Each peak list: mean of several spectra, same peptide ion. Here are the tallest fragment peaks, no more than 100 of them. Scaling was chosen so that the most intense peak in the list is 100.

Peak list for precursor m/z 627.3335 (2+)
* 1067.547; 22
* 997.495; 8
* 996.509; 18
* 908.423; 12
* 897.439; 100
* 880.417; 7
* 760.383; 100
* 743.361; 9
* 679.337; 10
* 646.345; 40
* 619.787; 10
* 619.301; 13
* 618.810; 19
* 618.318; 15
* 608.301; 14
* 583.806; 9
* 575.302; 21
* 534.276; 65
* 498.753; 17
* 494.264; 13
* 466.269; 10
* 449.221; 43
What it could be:
* SVAVHNATEVAR (confidence 99%)
Modifications: none
Elemental formula: C52H88N18O18
Matched intensity: 94%
Order not shown by the fragments: T8-R12
Ions assigned:
449.221: y8++
466.269: a5
494.264: b5
498.753: y9++
534.276: y10++
575.302: y5
583.806: y11++
608.301: b6
618.318: precursor-H2O++
618.810: precursor-NH3++
646.345: y6
679.337: b7
743.361: y7-NH3
760.383: y7
880.417: y8-NH3
897.439: y8
996.509: y9
997.495: y9 13C
1067.547: y10

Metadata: The sample comes from Zea mays. MS/MS fragmentation: CID.